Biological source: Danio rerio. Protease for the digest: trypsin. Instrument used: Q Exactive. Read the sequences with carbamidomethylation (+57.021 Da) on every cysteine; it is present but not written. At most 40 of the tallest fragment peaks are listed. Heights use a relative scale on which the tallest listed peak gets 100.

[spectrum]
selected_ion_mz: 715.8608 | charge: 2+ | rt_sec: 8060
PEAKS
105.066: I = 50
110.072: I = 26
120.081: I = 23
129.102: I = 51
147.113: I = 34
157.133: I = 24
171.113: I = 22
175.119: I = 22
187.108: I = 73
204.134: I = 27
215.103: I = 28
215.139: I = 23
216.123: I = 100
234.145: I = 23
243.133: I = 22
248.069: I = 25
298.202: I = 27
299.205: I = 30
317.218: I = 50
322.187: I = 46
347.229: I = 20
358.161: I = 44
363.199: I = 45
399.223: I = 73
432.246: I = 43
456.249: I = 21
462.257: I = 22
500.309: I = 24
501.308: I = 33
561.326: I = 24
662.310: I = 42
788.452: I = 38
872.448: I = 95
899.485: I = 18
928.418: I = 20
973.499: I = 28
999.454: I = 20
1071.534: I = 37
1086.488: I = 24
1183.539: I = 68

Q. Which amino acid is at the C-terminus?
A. K, that is, lysine.

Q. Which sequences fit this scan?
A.
1. DVGNEQAGVVDLSK (confident)

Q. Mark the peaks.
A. 129.102: y1-H2O, 147.113: y1, 187.108: a2, 215.103: b2, 234.145: y2, 347.229: y3, 462.257: y4, 561.326: y5, 788.452: y8, 899.485: y9-NH3

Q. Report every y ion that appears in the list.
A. y1, y2, y3, y4, y5 and y8.

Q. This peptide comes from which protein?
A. Protein piccolo isoform X1 (pcloa, A0AC58J9N3), residues 2306 to 2319.